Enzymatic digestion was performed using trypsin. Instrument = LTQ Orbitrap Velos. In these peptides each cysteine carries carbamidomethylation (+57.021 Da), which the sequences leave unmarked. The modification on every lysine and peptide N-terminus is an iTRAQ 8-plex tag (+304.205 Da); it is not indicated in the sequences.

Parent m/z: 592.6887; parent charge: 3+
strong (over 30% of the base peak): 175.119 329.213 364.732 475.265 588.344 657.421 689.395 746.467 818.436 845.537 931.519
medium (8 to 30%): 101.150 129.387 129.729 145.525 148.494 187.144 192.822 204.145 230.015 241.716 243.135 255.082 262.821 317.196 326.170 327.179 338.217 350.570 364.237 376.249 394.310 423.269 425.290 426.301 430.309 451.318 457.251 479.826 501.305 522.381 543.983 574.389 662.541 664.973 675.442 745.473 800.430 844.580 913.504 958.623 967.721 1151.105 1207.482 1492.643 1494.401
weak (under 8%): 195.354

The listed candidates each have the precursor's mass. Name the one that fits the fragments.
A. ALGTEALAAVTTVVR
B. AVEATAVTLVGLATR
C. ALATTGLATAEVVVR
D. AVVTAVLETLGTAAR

D = AVVTAVLETLGTAAR. A count of matched b and y ions gives 2 for A, 2 for B, 2 for C and 13 for D.

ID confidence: confident, 99%
Matched peaks: 175.119 [y1+]; 317.196 [y3+]; 475.265 [y5+]; 588.344 [y6+]; 689.395 [y7+]; 818.436 [y8+]; 931.519 [y9+]; 376.249 [b1+]; 574.389 [b3+]; 675.442 [b4+]; 746.467 [b5+]; 845.537 [b6+]; 958.623 [b7+]; 457.251 [y5-H2O+]; 800.430 [y8-H2O+]; 913.504 [y9-H2O+]; 657.421 [b4-H2O+]; 243.135 [internal LE]